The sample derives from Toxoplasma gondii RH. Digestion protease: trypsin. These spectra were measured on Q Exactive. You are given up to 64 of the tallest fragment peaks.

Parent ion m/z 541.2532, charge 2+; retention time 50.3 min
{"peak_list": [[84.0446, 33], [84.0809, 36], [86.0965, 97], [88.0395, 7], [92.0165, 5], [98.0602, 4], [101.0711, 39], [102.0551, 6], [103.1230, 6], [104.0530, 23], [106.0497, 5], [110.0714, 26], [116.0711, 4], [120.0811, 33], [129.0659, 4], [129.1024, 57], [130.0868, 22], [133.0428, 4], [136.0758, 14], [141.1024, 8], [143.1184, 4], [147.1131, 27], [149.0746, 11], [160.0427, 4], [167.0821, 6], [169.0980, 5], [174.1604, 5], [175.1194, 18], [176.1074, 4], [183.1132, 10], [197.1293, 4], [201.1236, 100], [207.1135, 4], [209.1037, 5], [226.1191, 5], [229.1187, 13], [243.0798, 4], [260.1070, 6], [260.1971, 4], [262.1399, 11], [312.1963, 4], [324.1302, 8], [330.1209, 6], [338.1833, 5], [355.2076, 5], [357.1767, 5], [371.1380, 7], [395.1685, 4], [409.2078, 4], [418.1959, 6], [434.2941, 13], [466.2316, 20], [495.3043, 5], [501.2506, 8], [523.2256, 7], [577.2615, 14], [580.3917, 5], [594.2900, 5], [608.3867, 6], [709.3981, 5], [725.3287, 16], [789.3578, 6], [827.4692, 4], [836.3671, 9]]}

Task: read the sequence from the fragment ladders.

Charge 2+ and m/z 541.2532 put the neutral mass of the precursor at 1080.492 Da.

y-ion series, C-terminus onward, starting at 19.018 (water plus a proton):
y1 147.1131: +128.0953 = K
y2 262.1399: +115.0268 = D
y3 409.2078: +147.0679 = F
y4 466.2316: +57.0238 = G
y5 594.2900: +128.0584 = Q
y6 725.3287: +131.0387 = M
What is left from the last y ion to MH+: 356.17 = an unread stretch

With a proton (1.007) as the starting point, the b ladder from the N-terminus reads:
b2 229.1187: +228.1114 = maybe D + L/I, or E + V, or M + P; order not shown
b3 357.1767: +128.0580 = Q

From these steps alone: {228.1114}QMQGFDK.

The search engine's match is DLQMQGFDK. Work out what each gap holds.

228.1114 = DL (calculated 228.111)
Calculated mass 1080.491 Da; observed 1080.492 Da.

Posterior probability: 99%
Peak annotations: Q-NH3 immonium at 84.0446, K-NH3 immonium at 84.0809, L/I immonium at 86.0965, a1 at 88.0395, Q immonium at 101.0711, M immonium at 104.0530, F immonium at 120.0811, y1-H2O at 129.1024, y1-NH3 at 130.0868, y1 at 147.1131, a2 at 201.1236, b2 at 229.1187, QM internal at 260.1070, y2 at 262.1399, b3 at 357.1767, y3 at 409.2078, y7-H2O++ at 418.1959, y4 at 466.2316, LQMQ internal at 501.2506, y5-NH3 at 577.2615, y5 at 594.2900, y6 at 725.3287, y7-NH3 at 836.3671